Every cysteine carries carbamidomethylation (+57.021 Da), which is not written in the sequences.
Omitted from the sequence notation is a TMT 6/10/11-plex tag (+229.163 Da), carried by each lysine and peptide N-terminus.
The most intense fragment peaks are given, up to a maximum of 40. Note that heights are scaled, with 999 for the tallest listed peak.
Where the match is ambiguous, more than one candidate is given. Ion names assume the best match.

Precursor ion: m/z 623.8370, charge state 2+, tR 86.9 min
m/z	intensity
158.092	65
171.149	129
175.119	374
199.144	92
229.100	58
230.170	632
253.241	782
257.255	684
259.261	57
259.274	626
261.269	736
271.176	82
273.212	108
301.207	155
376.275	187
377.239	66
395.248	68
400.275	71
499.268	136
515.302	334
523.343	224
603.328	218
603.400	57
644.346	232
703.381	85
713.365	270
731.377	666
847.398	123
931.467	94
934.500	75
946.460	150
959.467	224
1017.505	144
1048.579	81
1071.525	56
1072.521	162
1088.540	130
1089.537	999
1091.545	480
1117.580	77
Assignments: 175.119: y1 +R; 603.328: y5; 847.398: y7 +DE; 946.460: y8 +V; 301.207: b1 +A; 400.275: b2 +V; 515.302: b3 +D; 644.346: b4 +E; 731.377: b5 +S; 959.467: b7 +PM; 158.092: y1-NH3; 271.176: y2-NH3; 499.268: y4-NH3; 713.365: b5-H2O; 273.212: a1; 703.381: a5; 230.170: cleaved tag
Call: AVDESPMLR (prob. 0.99)
Formula: C50[13C]4H92N13[15N]O17S | Monoisotopic mass: 1245.6590 Da | From protein: IF rod domain-containing protein (MGAL_10B045472, A0A8B6FYZ0) | Taxon: Mytilus galloprovincialis | Neutral mass: 1245.659 Da | Residues whose order the peaks leave open: P6-M7

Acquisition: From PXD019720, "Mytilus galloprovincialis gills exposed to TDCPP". The sample analysed here came from Mytilus galloprovincialis. Sample conditions: run type: fraction series; material: gills; mixed conditions: control, solvent control (acetone) and TDCPP 10 µg/L at 7 and 28 days; extract: high pH reversed-phase peptide fraction; fraction: fraction 2. Enzymatic digestion was performed using trypsin. Source instrument: LTQ Orbitrap Elite.